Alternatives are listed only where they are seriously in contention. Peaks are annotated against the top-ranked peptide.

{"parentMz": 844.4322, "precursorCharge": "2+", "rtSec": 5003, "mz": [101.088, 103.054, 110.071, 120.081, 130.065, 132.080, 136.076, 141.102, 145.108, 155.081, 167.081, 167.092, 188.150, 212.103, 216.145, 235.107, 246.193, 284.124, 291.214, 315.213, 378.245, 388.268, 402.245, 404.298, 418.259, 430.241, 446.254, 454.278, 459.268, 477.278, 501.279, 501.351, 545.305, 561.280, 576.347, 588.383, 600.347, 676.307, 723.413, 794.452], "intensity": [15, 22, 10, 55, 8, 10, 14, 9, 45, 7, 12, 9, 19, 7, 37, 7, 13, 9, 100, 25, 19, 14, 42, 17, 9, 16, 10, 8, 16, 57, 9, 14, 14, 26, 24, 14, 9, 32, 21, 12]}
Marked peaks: 120.081 (imm. F), 145.108 (tag ion), 188.150 (a1), 216.145 (b1), 291.214 (y1), 315.213 (b2), 418.259 (a3), 446.254 (b3), 459.268 (y2-H2O), 477.278 (y2), 561.280 (b4), 576.347 (y3), 676.307 (b5), 723.413 (y4), 794.452 (y5)
Best hit: (itraq4)-AVMDDFAAFVE(cam)K(itraq4)
How sure: very likely
Modified residues: an iTRAQ 4-plex tag on the N-terminus, carbamidomethylation on E11 and an iTRAQ 4-plex tag on K12
Formula: C71[13C]6H118N16[15N]2O22S
Calculated monoisotopic mass: 1686.8531 Da
Protein match: Albumin (ALB, P02768)
Position in protein: 570-581
Precursor neutral mass: 1686.850 Da
Stretches of unproven order: F6-A7

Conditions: The sample was sourced from Homo sapiens. Sample conditions: material: brain vessel tissue; groups in itraq mix: control and three intracranial aneurysm subgroups (pooled). Proteolysis was carried out with trypsin. Mass spectrometer: LTQ Orbitrap. Fragmentation method: HCD.